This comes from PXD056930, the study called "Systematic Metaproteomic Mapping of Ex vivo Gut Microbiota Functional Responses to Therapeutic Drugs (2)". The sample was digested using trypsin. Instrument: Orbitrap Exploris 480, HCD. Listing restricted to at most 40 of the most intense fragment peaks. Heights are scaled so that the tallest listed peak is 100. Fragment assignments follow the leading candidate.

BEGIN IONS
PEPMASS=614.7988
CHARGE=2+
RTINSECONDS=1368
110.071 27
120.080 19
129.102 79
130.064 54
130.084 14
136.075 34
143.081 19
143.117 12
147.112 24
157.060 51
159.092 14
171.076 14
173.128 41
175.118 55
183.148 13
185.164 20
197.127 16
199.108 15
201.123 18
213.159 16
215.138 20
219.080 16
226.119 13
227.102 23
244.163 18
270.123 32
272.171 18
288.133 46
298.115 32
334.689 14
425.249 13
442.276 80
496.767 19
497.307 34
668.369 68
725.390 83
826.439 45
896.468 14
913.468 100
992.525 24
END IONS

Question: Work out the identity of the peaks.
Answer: 175.118 y1, 442.276 y4, 668.369 y6, 334.689 y6 2+, 725.390 y7, 826.439 y8, 913.468 y9, 425.249 y4-NH3, 298.115 b2-H2O, 288.133 a2, 199.108 internal PE-CO, 227.102 internal PE, 159.092 W immonium

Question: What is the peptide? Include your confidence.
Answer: EWSTGPEPAVR
Certainty: 0.99

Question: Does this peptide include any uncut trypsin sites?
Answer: No missed cleavages.

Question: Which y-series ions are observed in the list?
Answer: y1, y4, y6, y7, y8 and y9.